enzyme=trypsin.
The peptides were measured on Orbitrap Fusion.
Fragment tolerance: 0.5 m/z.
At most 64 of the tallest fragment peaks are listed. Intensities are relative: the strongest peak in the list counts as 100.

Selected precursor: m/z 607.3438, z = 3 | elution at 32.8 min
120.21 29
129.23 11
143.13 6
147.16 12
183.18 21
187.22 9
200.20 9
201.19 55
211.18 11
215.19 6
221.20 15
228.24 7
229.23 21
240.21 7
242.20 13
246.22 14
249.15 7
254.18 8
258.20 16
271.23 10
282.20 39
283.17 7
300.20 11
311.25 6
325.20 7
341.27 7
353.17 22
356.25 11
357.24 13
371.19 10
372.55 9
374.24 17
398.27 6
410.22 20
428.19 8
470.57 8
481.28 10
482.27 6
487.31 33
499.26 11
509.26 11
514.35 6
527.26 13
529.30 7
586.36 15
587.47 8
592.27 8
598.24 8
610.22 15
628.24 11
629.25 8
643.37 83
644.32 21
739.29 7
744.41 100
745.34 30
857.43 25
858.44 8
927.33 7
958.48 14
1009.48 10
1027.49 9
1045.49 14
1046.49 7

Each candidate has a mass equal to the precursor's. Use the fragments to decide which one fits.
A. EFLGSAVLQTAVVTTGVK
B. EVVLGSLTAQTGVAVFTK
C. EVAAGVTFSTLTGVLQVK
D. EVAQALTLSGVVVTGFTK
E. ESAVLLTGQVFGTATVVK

C, which is EVAAGVTFSTLTGVLQVK. Series b and y, matched ions: 4 for A, 3 for B, 18 for C, 5 for D and 2 for E.

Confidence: confident
Interpreted peaks:
147.16	y1
201.19	a2
211.18	b2-H2O
228.24	y2-H2O
246.22	y2
282.20	b3-H2O
300.20	b3
353.17	b4-H2O
356.25	y3-H2O
357.24	y3-NH3
371.19	b4
374.24	y3
410.22	b5-H2O
428.19	b5
487.31	y4
499.26	a6
509.26	b6-H2O
514.35	y10-H2O^2
527.26	b6
586.36	y5
587.47	y5+i
610.22	b7-H2O
628.24	b7
643.37	y6
644.32	y6+i
744.41	y7
745.34	y7+i
857.43	y8
858.44	y8+i
958.48	y9
1045.49	y10
1046.49	y10+i